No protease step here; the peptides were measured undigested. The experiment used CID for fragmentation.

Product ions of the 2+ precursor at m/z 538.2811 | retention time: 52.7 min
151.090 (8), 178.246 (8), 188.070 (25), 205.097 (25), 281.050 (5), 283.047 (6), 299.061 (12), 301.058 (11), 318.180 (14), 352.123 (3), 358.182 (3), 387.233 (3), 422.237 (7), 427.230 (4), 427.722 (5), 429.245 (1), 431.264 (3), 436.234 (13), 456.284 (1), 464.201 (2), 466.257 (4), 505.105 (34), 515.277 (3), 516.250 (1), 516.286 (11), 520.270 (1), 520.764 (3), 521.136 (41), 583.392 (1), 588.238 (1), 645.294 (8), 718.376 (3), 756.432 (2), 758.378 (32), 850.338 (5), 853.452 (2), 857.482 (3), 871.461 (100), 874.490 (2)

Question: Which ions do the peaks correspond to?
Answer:
y1	205.097
y2	318.180
y3	431.264
y6	718.376
b3	358.182
b5	516.250
b6	645.294
b7	758.378
b8	871.461
b8^2+	436.234
b8-18	853.452
b8-18^2+	427.230
b8-17^2+	427.722

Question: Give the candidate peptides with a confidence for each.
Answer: NSRTGEILW (99%)

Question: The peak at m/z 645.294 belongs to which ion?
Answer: The peak at m/z 645.294 is the ion b6, which here means the first 6 residues (NSRTGE), charge 1+.